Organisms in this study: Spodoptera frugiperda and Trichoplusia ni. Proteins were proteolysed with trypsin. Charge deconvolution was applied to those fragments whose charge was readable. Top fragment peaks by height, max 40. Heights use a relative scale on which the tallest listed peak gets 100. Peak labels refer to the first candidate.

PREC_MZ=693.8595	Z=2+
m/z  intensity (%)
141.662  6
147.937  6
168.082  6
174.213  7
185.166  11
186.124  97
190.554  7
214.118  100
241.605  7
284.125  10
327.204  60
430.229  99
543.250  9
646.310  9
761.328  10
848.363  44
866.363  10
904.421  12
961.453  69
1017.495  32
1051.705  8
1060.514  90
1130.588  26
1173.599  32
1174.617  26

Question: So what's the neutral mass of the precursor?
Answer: The m/z less the proton mass (1.00728), all multiplied by 2, is 1385.704 Da.

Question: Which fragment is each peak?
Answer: 430.229 = y4, 646.310 = y6, 761.328 = y7, 848.363 = y8, 961.453 = y9, 1060.514 = y10, 1173.599 = y11, 214.118 = b2, 327.204 = b3, 186.124 = a2, 284.125 = int. EPG

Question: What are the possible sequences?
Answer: NVIVLSDSEPGEK [0.99]